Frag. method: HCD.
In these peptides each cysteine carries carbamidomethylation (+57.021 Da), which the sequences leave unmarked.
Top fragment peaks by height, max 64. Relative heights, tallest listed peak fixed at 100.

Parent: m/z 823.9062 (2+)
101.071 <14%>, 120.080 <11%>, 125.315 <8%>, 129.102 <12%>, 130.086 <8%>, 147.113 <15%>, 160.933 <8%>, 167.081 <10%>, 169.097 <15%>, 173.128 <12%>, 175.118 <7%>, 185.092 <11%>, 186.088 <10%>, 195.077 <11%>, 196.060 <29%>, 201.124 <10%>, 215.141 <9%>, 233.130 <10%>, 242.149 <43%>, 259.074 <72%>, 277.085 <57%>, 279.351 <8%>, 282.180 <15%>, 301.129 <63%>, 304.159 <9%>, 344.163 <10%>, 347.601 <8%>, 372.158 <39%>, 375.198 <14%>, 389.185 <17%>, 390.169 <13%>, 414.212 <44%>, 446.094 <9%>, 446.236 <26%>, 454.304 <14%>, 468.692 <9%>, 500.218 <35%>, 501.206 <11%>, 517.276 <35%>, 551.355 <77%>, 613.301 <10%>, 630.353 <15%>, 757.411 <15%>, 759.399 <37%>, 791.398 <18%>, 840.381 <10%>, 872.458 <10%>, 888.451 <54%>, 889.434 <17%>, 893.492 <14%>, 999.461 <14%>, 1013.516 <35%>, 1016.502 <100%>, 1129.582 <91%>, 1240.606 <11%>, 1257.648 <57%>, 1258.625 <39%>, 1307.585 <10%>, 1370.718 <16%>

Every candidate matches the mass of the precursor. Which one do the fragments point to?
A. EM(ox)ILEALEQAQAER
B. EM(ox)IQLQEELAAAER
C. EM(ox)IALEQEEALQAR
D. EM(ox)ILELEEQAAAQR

(B)
In terms of matched b and y ions, the counts are 8 for A, 14 for B, 6 for C and 6 for D.

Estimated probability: 99%
Identified fragments: 1016.50 [y(9)] | 1129.58 [y(10)] | 259.07 [b(2)-H2O] | 1257.65 [y(11)] | 277.09 [b(2)] | 888.45 [y(8)] | 242.15 [int(IQ)] | 372.16 [b(3)-H2O] | 759.40 [y(7)] | 500.22 [b(4)-H2O] | 517.28 [y(5)] | 446.24 [y(4)] | 389.19 [int(M(ox)IQ)] | 1370.72 [y(12)] | 630.35 [y(6)] | 375.20 [y(3)] | 101.07 [Imm-Q] | 999.46 [b(8)-H2O] | 390.17 [b(3)] | 1240.61 [y(11)-NH3] | 501.21 [b(4)-NH3] | 613.30 [b(5)-H2O] | 304.16 [y(2)] | 175.12 [y(1)]